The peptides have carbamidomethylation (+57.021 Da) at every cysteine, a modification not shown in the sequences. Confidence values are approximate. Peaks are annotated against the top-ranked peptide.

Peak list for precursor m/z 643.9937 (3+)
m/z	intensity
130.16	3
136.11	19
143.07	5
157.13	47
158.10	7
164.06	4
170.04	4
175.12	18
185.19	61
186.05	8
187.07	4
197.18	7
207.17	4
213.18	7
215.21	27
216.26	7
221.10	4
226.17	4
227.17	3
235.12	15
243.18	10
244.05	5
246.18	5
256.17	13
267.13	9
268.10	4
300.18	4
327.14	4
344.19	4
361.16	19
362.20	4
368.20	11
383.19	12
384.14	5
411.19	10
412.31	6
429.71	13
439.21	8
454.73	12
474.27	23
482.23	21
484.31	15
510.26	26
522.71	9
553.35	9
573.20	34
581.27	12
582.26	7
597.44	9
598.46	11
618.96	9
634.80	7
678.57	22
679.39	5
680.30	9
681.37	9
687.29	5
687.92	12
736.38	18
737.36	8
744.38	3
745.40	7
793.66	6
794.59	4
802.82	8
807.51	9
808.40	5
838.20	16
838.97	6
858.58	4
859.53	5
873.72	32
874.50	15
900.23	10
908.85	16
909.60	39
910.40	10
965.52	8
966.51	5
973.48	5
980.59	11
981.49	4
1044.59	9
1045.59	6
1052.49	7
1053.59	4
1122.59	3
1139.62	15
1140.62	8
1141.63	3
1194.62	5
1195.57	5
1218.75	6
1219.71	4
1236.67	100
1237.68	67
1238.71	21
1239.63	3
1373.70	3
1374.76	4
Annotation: y1+ +R = 175.12 | y3+ +GE = 361.16 | y4+ +L = 474.27 | y5+ +V = 573.20 | y6+ +Y = 736.38 | y7+ +A = 807.51 | y8++ +T = 454.73 | y10+ +SG = 1052.49 | y11+ +S = 1139.62 | y12+ +P = 1236.67 | y12++ = 618.96 | y13+ +H = 1373.70 | y13++ = 687.29 | y15++ +TE = 802.82 | y16++ +A = 838.20 | y17++ +A = 873.72 | y18++ +A = 908.85 | b2+ +IA = 185.19 | b3+ +A = 256.17 | b4+ +A = 327.14 | b13+ = 1194.62 | y3-NH3+ = 344.19 | y11-NH3+ = 1122.59 | a2+ or y1-H2O+ = 157.13 | imm. Y = 136.11 | y3+ 13C = 362.20 | y6+ 13C = 737.36 | y7+ 13C = 808.40 | y10+ 13C = 1053.59 | y11+ 13C = 1140.62 | y12+ 13C = 1237.68
Best candidate: IAAATEHPSSGTAYVLGER
Reliability: 0.99
Formula: C83H132N24O29 | Theoretical neutral mass: 1928.9592 Da | Precursor mass error: +0.0 ppm | Intensity explained: 50% | Cleavages seen: 15 of 18 | Source protein: ABC-type molybdenum transport system, ATPase component (MSMEG_1046, A0QRA5) | Residues whose order the peaks leave open: T5-E6, S10-G11, G17-E18

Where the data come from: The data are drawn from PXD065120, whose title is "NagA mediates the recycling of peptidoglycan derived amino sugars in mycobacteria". The sample was taken from Mycolicibacterium smegmatis. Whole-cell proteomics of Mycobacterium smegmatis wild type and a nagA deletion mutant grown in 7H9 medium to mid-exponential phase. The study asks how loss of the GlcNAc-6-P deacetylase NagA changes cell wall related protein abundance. The sample: material: whole cells; medium: Middlebrook 7H9; time: mid-exponential phase (OD600 0.8); genotype: wild type. Digest: trypsin. These spectra were measured on Orbitrap Fusion. Low-resolution MS/MS; allow 0.5 m/z on fragment masses.